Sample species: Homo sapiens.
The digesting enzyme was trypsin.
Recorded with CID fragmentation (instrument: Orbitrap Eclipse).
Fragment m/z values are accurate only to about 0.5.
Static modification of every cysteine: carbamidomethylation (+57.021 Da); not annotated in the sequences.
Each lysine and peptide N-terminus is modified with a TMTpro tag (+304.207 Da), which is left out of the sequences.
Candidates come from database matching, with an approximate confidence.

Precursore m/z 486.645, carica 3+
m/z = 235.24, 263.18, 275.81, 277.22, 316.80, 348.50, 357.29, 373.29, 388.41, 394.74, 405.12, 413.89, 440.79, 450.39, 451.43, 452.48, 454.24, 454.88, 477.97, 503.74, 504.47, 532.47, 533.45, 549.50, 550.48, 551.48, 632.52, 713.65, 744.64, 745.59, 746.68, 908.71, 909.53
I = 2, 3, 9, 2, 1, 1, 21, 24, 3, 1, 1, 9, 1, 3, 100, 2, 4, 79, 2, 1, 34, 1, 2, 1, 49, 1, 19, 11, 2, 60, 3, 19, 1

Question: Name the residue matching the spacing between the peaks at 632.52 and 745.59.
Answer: The gap comes to 113.07. The residue that fits is leucine or isoleucine (L/I), residue mass 113.08.

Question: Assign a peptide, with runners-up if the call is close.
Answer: EVVLYVK (99%)

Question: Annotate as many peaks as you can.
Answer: 275.81 y2++; 357.29 y3++; 373.29 b4++; 413.89 y4++; 451.43 y1; 452.48 y1 isotope; 454.88 b5++; 504.47 b6++; 550.48 y2; 551.48 y2 isotope; 632.52 b3; 713.65 y3; 745.59 b4; 746.68 b4 isotope; 908.71 b5 or y5-NH3